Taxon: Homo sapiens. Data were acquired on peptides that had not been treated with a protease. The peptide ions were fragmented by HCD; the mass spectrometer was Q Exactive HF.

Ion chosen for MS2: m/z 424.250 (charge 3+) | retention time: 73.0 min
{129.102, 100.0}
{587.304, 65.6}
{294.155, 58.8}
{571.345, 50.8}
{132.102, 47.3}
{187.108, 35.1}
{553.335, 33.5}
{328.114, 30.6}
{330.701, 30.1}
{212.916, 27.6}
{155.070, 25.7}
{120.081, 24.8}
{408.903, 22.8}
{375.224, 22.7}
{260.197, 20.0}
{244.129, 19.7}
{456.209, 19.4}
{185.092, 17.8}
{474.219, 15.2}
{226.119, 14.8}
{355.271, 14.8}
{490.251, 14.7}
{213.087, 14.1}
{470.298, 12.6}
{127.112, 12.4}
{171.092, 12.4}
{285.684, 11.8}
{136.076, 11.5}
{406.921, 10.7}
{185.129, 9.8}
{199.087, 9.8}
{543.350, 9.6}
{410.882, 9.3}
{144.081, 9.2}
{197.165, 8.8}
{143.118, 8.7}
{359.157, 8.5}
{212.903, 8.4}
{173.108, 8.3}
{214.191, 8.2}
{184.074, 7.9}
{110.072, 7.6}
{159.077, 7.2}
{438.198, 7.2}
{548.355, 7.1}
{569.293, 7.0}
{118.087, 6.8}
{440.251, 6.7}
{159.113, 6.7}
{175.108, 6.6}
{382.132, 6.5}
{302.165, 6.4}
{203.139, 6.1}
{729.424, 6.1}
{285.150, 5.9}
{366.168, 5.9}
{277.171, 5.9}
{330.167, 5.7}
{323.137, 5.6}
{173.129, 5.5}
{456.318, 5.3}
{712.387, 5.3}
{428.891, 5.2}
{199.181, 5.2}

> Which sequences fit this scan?
KLIDTIPDDKL, probability 99%

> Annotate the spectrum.
132.102 (y1); 260.197 (y2); 375.224 (y3); 490.251 (y4); 587.304 (y5); 294.155 (y5++); 355.271 (b3); 470.298 (b4); 571.345 (b5); 569.293 (y5-H2O); 285.150 (y5-H2O++); 553.335 (b5-H2O); 277.171 (b5-H2O++); 214.191 (a2); 543.350 (a5); 328.114 (int(PDD)); 330.167 (int(IDT)); 359.157 (int(DDK)); 456.209 (int(PDDK))

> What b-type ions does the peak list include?
b3, b4 and b5.

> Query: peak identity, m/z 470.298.
The signal at m/z 470.298 is annotated b4: the first 4 residues (KLID), charge 1+.

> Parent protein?
RecQ-like DNA helicase BLM (BLM, P54132), residues 381 to 391.